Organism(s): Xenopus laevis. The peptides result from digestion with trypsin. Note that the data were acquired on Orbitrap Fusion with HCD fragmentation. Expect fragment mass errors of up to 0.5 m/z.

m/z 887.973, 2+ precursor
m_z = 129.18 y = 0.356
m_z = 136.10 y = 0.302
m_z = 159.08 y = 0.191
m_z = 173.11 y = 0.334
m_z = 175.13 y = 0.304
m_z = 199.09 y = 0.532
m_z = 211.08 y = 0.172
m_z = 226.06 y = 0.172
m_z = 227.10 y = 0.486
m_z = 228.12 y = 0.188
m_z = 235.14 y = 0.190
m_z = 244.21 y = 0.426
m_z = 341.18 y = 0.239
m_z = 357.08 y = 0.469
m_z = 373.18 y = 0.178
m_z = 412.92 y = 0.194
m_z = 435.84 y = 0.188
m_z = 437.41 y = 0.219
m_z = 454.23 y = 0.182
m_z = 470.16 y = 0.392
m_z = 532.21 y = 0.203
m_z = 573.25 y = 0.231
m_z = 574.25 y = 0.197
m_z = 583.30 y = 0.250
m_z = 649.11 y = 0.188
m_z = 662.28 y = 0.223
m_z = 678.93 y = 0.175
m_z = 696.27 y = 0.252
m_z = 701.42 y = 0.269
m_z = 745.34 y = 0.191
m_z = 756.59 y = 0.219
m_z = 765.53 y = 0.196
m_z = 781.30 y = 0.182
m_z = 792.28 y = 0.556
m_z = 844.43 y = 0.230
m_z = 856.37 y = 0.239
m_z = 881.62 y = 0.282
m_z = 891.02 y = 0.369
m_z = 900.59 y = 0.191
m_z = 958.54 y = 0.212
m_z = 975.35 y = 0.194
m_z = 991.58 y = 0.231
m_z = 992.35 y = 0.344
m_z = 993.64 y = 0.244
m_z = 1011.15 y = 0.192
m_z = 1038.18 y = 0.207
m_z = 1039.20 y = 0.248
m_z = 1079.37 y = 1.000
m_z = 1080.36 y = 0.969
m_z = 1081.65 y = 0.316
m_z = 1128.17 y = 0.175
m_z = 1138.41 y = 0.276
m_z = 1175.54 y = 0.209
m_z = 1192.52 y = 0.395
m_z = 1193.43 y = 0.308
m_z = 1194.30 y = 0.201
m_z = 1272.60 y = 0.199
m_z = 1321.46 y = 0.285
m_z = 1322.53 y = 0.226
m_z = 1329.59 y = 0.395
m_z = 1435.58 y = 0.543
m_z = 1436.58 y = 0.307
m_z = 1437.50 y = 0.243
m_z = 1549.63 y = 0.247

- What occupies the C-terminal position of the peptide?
  Arginine, i.e. R.

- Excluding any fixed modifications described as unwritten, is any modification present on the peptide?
  No, none to report.

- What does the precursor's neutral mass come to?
  Using (m/z − 1.00728) × 2, the mass is 1773.931 Da.

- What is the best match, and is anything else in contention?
  LIINELSTVMEANATR [confident]

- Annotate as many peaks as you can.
  175.13 is y1 | 199.09 is a2 | 227.10 is b2 | 454.23 is b4 | 532.21 is y5 | 583.30 is b5 | 696.27 is b6 | 792.28 is y7 | 856.37 is a8 | 975.35 is y9-NH3 | 992.35 is y9 | 1079.37 is y10 | 1175.54 is y11-NH3 | 1192.52 is y11 | 1193.43 is y11 iso1 | 1321.46 is y12 | 1322.53 is y12 iso1 | 1435.58 is y13 | 1436.58 is y13 iso1

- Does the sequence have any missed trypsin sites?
  Zero.

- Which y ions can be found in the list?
  y1, y5, y7, y9, y10, y11, y12 and y13.